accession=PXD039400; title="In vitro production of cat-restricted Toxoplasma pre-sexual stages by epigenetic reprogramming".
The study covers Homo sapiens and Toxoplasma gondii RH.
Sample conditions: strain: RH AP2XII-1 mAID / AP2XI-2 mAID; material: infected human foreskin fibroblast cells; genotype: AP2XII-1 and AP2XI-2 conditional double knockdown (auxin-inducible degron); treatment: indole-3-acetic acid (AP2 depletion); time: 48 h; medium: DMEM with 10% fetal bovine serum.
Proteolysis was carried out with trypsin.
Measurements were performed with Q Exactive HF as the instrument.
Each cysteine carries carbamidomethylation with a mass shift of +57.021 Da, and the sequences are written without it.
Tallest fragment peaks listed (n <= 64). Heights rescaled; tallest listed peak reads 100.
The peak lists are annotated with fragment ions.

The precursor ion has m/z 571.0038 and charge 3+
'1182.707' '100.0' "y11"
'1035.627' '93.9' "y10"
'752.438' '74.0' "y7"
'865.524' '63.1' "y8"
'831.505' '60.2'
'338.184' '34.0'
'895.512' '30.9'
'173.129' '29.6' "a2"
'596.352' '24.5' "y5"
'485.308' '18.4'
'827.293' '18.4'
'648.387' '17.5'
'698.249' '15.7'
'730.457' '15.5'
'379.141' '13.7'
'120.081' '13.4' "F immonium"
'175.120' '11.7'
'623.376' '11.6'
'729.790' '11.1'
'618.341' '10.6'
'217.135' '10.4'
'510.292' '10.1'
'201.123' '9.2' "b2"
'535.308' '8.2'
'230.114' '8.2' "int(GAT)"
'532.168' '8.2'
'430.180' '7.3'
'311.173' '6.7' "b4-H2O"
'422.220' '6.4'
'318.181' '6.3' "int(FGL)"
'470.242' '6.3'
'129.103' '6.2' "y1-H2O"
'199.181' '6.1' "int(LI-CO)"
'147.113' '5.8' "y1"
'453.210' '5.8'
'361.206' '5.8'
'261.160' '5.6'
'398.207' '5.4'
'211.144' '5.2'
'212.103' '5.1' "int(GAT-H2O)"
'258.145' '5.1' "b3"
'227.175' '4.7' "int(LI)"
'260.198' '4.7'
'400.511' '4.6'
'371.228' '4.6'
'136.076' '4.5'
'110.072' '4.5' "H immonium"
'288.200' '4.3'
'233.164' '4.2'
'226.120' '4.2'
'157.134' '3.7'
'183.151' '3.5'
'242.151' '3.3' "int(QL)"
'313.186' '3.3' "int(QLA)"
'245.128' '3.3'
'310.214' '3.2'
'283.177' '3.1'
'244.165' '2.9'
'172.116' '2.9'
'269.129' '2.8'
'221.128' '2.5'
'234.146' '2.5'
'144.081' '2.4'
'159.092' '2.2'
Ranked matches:
1. SLGATVFGLIGVHQLAK (confidence 99%)
Modified residues: none
Formula: C79H131N21O21
Theoretical neutral mass: 1709.9828 Da
Mass error: +3.9 ppm
Matched intensity: 53%
Bonds covered: 8 of 16
Measured neutral mass: 1709.990 Da